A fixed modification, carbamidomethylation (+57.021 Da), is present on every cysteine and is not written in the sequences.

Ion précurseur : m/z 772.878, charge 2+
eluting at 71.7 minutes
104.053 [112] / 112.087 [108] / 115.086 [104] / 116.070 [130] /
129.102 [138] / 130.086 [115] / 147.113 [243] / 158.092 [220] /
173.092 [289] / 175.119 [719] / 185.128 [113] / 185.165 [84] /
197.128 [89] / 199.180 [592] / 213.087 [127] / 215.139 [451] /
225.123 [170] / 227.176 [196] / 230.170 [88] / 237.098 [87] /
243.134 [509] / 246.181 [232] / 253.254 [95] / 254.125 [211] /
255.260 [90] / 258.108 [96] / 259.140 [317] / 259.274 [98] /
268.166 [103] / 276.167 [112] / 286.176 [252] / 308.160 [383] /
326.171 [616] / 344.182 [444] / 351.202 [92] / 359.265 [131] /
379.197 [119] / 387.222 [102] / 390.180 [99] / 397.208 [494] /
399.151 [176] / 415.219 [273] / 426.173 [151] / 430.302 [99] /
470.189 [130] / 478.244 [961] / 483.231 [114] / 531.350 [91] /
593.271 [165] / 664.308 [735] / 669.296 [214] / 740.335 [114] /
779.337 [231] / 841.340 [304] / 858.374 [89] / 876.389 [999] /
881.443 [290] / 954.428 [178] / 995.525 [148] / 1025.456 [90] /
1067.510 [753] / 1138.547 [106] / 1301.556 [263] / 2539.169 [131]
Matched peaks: y1 +R (175.119), y2 +T (276.167), y4 +AM (478.244), y5 +D (593.271), y6 +A (664.308), y7 +D (779.337), y8 +P (876.389), b2 +LL (227.176), b8 (881.443), b10 +AD (1067.510), b11 +A (1138.547), y1-NH3 (158.092), y2-NH3 (259.140), y3-NH3 (390.180), y8-H2O (858.374), y12-NH3 (1301.556), a2 (199.180), int(PD) (213.087), int(ADA) (258.108), int(PDAD) (399.151), int(PDADA) (470.189), int(DNRP) (483.231), immonium M (104.053), immonium R-NH3 (112.087)
Best candidate: LLGDNRPDADAMTR
ID confidence: confident
Modified residues: none
Formula: C62H105N21O23S
Matched intensity: 50%
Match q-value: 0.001
Stretches of unproven order: G3-R6

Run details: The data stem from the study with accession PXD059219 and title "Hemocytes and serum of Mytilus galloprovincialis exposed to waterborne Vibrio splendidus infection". The biological source of the sample is Mytilus galloprovincialis. Sample details: run type: fraction series; material: hemocytes; tmt mix: 5 control and 5 Vibrio splendidus infected pools; fraction: high pH fraction 1. enzyme=trypsin. MS instrument: LTQ Orbitrap Elite.